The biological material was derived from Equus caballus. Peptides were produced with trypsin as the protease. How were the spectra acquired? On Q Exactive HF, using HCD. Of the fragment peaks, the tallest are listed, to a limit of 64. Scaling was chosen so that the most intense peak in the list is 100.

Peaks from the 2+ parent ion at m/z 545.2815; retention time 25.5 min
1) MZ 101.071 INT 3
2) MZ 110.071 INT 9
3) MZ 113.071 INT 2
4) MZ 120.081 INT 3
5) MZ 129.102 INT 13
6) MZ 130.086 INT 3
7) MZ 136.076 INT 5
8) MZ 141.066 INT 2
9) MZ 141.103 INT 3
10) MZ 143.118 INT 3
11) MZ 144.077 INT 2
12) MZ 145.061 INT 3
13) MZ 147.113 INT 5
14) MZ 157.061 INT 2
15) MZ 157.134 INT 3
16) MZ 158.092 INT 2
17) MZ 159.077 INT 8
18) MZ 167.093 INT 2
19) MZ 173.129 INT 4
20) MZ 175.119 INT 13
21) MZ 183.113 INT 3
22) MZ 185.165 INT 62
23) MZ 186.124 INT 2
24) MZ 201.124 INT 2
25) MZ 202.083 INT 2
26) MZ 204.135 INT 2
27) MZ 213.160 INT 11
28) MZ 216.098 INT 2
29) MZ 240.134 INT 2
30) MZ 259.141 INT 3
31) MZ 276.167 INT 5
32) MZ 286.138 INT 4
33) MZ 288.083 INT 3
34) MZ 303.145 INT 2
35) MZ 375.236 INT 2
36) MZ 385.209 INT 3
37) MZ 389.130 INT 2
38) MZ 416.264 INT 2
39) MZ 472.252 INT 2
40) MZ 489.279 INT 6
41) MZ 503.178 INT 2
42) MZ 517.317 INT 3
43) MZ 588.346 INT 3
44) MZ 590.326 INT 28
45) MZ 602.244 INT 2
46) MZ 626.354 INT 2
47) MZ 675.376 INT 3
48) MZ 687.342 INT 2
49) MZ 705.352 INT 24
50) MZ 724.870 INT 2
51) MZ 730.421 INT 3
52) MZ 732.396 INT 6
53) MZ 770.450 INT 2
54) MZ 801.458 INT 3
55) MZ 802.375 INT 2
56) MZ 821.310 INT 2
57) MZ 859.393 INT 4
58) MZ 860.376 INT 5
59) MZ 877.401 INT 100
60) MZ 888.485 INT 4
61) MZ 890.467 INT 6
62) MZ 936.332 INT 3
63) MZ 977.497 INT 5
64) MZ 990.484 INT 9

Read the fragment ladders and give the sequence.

Converting the precursor at m/z 545.2815 (2+) to neutral mass gives 1088.548 Da.

y ions read from the C-terminal end; the starting point is water plus a proton (19.018):
y1 175.119: +156.101 = R
y2 276.167: +101.048 = T
y3 375.236: +99.069 = V
y4 489.279: +114.043 = N
y5 590.326: +101.047 = T
y6 705.352: +115.026 = D
y7 877.401: +172.049 = D(+57.02)
y8 990.484: +113.083 = L/I
Last y ion to whole peptide (MH+): 99.07 = V

Beginning at a proton (1.007), read the b ions from the N-terminus:
b2 213.160: +212.153 = a gap (could be L/I + V, in either order)
b3 385.209: +172.049 = D(+57.02)

The sequence assigned to this spectrum is VID[Carbamidomethyl]DTNVTR, and its computed mass is 1088.546 Da. The mass differences alone cannot distinguish L from I.

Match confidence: high, 90%
Explained peaks: y1-NH3 158.092 | VT-CO internal 173.129 | y1 175.119 | VT-H2O internal 183.113 | a2 185.165 | VT internal 201.124 | b2 213.160 | TN internal 216.098 | y2-NH3 259.141 | y2 276.167 | ID[Carbamidomethyl] internal 286.138 | D[Carbamidomethyl]D internal 288.083 | y3 375.236 | b3 385.209 | D[Carbamidomethyl]DT internal 389.130 | y4-NH3 472.252 | y4 489.279 | y5 590.326 | y6-H2O 687.342 | y6 705.352 | y7-H2O 859.393 | y7-NH3 860.376 | y7 877.401 | y8 990.484